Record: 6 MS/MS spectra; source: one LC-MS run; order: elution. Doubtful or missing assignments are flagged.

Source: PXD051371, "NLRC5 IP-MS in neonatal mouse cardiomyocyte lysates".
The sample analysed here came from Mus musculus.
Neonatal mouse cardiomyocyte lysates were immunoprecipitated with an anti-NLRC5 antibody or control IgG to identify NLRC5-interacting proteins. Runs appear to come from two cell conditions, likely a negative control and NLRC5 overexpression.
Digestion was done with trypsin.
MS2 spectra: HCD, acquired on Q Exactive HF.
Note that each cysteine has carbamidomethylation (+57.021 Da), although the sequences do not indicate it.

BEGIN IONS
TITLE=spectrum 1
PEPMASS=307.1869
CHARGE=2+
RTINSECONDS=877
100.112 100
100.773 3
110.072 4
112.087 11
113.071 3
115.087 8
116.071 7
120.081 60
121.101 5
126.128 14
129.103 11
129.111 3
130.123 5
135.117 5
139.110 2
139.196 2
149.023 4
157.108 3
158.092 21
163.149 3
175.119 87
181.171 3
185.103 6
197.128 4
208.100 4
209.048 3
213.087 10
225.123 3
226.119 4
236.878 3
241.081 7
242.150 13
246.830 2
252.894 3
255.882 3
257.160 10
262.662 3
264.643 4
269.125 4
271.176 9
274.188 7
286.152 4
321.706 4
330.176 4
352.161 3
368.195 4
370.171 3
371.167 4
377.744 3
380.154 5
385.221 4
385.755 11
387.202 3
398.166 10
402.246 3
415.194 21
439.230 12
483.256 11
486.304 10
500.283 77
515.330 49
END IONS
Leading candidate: not identified

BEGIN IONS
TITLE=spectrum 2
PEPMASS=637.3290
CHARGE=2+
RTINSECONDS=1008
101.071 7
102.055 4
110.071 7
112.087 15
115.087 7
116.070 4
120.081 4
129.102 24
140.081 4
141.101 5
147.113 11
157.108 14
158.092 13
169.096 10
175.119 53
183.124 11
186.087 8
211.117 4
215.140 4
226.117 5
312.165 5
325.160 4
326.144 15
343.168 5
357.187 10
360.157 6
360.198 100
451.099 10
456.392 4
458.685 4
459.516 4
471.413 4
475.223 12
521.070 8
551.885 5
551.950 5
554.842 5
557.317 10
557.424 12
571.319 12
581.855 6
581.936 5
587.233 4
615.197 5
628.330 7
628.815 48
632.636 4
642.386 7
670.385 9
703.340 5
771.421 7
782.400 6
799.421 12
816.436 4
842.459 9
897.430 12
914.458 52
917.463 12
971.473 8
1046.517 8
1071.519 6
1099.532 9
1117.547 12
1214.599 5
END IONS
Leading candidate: RAEMNGLAAQGR, 30%
Assignments: 101.071 is imm. Q; 102.055 is imm. E; 112.087 is imm. R-NH3; 157.108 is y1-H2O; 158.092 is y1-NH3; 175.119 is y1; 186.087 is QG internal; 211.117 is b2-NH3; 343.168 is y3-NH3; 357.187 is b3; 360.198 is y3; 628.330 is precursor-H2O++; 628.815 is precursor-NH3++; 897.430 is b9-NH3; 914.458 is b9; 917.463 is y9; 1046.517 is y10; 1099.532 is b11; 1117.547 is y11

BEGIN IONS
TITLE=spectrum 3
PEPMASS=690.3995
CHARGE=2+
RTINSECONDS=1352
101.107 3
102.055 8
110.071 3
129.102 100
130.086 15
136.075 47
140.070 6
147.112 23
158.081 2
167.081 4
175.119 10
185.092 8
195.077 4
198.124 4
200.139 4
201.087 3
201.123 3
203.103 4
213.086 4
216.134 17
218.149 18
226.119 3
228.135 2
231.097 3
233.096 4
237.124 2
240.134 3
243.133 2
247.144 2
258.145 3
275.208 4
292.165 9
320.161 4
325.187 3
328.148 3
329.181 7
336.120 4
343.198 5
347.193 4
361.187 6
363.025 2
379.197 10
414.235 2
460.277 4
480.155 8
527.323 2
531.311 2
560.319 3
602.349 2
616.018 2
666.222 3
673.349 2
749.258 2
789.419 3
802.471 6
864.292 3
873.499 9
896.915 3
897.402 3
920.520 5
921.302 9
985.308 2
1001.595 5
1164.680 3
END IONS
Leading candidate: SKYKASIAALEAK, 99%
Mods: none
Intensity explained: 71%
Assignments: 101.107 is imm. K; 102.055 is imm. E; 129.102 is y1-H2O; 130.086 is y1-NH3; 136.075 is imm. Y; 147.112 is y1; 198.124 is b2-H2O; 200.139 is y2-H2O; 201.087 is EA internal; 201.123 is y2-NH3; 216.134 is b2; 218.149 is y2; 243.133 is LE internal; 292.165 is KY internal; 329.181 is y3-H2O; 343.198 is ASIA internal; 347.193 is y3; 361.187 is b3-H2O; 379.197 is b3; 460.277 is y4; 531.311 is y5; 560.319 is b5-H2O; 602.349 is y6; 802.471 is y8; 873.499 is y9; 920.520 is b9; 1001.595 is y10

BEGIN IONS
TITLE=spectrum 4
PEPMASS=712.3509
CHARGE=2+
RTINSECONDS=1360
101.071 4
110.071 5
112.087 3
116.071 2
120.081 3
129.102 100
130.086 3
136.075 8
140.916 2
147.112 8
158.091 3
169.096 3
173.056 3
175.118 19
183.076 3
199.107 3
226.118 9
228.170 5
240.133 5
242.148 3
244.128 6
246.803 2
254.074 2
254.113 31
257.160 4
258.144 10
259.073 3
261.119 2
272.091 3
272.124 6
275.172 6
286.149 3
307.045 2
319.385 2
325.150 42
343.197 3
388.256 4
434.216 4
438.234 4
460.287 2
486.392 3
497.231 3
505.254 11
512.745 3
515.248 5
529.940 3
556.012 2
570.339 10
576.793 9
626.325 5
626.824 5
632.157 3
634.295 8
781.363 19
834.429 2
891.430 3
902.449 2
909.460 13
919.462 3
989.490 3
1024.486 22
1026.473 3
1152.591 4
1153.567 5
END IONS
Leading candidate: GDVKDKFEAMQR, 99%
Mods: none
Intensity explained: 40%
Assignments: 101.071 is imm. Q; 112.087 is imm. R-NH3; 120.081 is imm. F; 158.091 is y1-NH3; 173.056 is b2; 175.118 is y1; 244.128 is a3; 254.113 is b3-H2O; 272.124 is b3; 286.149 is y2-NH3; 343.197 is DVK internal; 434.216 is y3; 497.231 is b5-H2O; 505.254 is y4; 512.745 is y8++; 515.248 is b5; 576.793 is y9++; 626.325 is y10++; 626.824 is y10++ isotope; 634.295 is y5; 781.363 is y6; 909.460 is y7; 1024.486 is y8; 1152.591 is y9

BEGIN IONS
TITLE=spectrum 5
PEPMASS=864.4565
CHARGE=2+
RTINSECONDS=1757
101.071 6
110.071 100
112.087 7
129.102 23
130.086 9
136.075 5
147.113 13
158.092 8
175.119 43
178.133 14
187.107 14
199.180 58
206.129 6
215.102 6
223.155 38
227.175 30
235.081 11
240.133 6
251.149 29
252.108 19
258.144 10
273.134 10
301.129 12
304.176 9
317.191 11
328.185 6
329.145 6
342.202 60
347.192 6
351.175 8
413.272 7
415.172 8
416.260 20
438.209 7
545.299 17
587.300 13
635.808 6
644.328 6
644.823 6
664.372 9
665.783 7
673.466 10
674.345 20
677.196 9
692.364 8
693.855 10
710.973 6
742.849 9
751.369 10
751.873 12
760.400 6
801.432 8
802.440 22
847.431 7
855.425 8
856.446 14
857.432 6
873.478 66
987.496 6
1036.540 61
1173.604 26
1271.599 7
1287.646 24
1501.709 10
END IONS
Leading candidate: LIDVNHYAKEEVAAR, 99%
Mods: none
Intensity explained: 75%
Assignments: 110.071 is imm. H; 112.087 is imm. R-NH3; 136.075 is imm. Y; 158.092 is y1-NH3; 175.119 is y1; 187.107 is DV-CO internal; 199.180 is a2; 215.102 is DV internal; 227.175 is b2; 240.133 is KE-H2O internal; 252.108 is NH internal; 258.144 is KE internal; 273.134 is HY-CO internal; 301.129 is HY internal; 317.191 is y3; 328.185 is IDV internal; 329.145 is DVN internal; 342.202 is b3; 351.175 is VNH internal; 415.172 is NHY internal; 416.260 is y4; 545.299 is y5; 587.300 is y10++; 635.808 is y11-NH3++; 644.328 is y11++; 664.372 is a6; 674.345 is y6; 692.364 is b6; 693.855 is y12++; 742.849 is y13-NH3++; 751.369 is y13++; 751.873 is y13++ isotope; 802.440 is y7; 855.425 is b7; 856.446 is y8-NH3; 873.478 is y8; 1036.540 is y9; 1173.604 is y10; 1287.646 is y11

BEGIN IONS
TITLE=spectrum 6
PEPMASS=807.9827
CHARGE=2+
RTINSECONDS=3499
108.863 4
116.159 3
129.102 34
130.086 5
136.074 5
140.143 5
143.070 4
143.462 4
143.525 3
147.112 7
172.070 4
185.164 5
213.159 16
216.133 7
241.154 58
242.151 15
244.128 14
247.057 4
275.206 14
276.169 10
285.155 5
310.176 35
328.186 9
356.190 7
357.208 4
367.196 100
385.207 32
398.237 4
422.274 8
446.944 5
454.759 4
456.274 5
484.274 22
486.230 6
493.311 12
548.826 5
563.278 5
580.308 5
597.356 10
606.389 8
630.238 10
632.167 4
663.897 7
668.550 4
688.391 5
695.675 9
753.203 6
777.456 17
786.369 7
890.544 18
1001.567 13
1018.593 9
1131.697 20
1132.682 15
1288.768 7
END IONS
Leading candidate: unknown